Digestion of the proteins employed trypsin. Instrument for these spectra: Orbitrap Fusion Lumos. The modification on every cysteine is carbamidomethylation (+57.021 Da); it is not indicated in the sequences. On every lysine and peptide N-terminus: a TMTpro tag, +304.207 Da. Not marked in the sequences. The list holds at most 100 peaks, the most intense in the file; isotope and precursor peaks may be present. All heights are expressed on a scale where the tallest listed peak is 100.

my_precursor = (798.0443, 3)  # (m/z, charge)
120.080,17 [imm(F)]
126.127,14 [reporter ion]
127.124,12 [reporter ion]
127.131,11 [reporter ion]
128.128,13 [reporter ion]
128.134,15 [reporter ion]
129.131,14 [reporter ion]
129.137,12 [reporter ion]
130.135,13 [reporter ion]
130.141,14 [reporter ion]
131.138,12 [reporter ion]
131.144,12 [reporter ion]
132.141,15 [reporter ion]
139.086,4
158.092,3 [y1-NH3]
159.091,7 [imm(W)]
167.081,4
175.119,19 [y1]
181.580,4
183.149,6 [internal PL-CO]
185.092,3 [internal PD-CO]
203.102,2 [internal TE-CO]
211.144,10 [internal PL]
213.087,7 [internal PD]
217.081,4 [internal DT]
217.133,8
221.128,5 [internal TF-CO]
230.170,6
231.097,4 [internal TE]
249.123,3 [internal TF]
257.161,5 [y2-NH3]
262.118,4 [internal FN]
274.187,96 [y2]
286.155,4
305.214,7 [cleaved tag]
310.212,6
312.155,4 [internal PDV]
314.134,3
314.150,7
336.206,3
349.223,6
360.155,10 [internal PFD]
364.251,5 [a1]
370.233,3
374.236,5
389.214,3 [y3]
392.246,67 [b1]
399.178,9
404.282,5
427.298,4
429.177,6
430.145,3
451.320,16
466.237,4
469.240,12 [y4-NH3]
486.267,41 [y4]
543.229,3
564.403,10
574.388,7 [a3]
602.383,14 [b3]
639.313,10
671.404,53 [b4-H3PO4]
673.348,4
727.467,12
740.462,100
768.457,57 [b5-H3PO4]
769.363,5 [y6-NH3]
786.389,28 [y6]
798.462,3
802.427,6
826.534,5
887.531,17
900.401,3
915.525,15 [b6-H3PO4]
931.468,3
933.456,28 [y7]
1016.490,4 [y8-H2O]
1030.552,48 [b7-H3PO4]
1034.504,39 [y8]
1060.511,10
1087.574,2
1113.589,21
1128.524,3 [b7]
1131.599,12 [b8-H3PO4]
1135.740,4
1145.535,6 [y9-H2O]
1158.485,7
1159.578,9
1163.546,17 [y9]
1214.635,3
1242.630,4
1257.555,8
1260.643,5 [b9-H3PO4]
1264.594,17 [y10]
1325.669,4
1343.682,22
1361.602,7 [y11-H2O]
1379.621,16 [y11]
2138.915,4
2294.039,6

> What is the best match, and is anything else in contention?
1) SPLS[Phospho]PFDTETFNWPDVR | secure

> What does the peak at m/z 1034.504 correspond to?
That's y8 at m/z 1034.504, in other words the last 8 residues (TFNWPDVR), charge 1+.

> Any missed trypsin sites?
Zero.

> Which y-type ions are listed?
y1, y2, y3, y4, y6, y7, y8, y9, y10 and y11.